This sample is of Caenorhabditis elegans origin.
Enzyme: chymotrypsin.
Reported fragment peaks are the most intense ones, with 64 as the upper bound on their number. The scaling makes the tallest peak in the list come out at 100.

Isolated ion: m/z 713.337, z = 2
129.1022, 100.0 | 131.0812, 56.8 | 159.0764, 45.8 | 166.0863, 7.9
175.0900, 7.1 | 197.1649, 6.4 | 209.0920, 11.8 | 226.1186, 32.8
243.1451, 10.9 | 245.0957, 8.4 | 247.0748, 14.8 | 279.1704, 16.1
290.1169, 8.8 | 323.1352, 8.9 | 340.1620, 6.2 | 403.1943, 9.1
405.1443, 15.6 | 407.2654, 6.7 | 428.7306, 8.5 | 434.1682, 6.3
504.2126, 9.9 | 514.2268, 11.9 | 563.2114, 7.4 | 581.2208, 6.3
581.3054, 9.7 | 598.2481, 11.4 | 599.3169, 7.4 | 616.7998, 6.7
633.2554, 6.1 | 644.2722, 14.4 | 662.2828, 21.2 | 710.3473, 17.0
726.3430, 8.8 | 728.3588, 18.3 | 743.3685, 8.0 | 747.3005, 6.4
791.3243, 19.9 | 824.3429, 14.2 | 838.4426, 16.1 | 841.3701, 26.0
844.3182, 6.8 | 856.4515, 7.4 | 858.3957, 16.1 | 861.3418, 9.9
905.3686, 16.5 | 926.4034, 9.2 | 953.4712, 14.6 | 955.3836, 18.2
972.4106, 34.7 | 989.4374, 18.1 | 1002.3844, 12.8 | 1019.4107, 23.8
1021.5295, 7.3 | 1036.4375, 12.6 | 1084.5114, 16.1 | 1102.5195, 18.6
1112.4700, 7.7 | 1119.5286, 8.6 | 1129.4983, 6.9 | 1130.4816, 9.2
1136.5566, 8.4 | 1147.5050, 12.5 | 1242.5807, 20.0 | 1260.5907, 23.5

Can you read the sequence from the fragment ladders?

The neutral mass of the precursor (m/z 713.337, 2+) is 1424.659 Da.

y-ion series, C-terminus onward, starting at 19.018 (water plus a proton):
y1 166.0863: +147.0685 = F
y2 279.1704: +113.0841 = L/I
y3 407.2654: +128.0950 = K
y 1021.5295: +614.2641 = an unresolved gap
y 1136.5566: +115.0271 = D
Step from the final y ion to the whole peptide (MH+): 289.11 = an unresolved gap

b series (read from the N-terminus; start 1.007, a proton):
b2 159.0764: +158.0691 = a gap consistent with A + S, or G + T
b3 290.1169: +131.0405 = M
b4 405.1443: +115.0274 = D
b6 662.2828: +257.1385 = a gap consistent with E + K, or R + T
b7 791.3243: +129.0415 = E
b8 905.3686: +114.0443 = N
b9 1019.4107: +114.0421 = N
b10 1147.5050: +128.0943 = K
b11 1260.5907: +113.0857 = L/I
End of the b ladder to MH+ - H2O: 147.07 = F

These steps get as far as <158.0691>MD<257.1385>ENNKLF, leaving the gaps open. Read L as L or I.

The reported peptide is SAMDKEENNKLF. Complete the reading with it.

158.0691 = SA (calculated 158.069)
257.1385 = KE (calculated 257.138)
The peptide's calculated mass is 1424.661 Da.

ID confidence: very strong
Peak identities: 131.08 a2; 159.08 b2; 166.09 y1; 279.17 y2; 290.12 b3; 323.14 b6-NH3^2; 405.14 b4; 407.27 y3; 504.21 MDKE internal; 644.27 b6-H2O; 662.28 b6; 791.32 b7; 905.37 b8; 1002.38 b9-NH3; 1019.41 b9; 1021.53 y8; 1119.53 y9-NH3; 1129.50 b10-H2O; 1130.48 b10-NH3; 1136.56 y9; 1147.51 b10; 1242.58 b11-H2O; 1260.59 b11